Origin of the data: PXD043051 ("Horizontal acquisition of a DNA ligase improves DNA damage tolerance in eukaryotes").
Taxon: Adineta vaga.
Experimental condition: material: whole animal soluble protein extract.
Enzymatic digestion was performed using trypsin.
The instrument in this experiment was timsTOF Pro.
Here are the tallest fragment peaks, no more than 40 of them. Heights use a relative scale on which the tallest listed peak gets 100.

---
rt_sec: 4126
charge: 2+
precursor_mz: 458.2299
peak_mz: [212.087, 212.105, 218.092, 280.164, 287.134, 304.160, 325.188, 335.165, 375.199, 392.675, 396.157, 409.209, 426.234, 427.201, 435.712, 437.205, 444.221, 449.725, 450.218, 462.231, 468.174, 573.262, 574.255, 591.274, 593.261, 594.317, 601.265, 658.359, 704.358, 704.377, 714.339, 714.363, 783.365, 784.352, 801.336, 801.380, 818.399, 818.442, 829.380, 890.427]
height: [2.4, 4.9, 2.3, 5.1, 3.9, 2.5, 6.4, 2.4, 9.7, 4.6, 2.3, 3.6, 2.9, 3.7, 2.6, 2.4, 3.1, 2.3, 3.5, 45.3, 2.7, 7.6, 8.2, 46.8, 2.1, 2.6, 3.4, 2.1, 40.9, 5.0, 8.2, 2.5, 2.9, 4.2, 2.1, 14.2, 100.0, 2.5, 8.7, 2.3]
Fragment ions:
| m/z | ion |
|---|---|
| 304.160 | y2 |
| 375.199 | y3 |
| 462.231 | y4 |
| 591.274 | y5 |
| 704.358 | y6 |
| 818.399 | y7 |
| 212.105 | b2 |
| 325.188 | b3 |
| 287.134 | y2-NH3 |
| 444.221 | y4-H2O |
| 573.262 | y5-H2O |
| 801.380 | y7-NH3 |
| 437.205 | b4-NH3 |
Sequences that fit:
#1 PNIESAER | 0.99
Mods: none
Chemical formula: C37H62N12O15
Precursor mass error: -0.6 ppm
Share of listed intensity explained: 75%
Bond coverage: 6 of 7
Measured neutral mass: 914.445 Da
Specificity: one end was not made by the enzyme
Order not shown by the fragments: E7-R8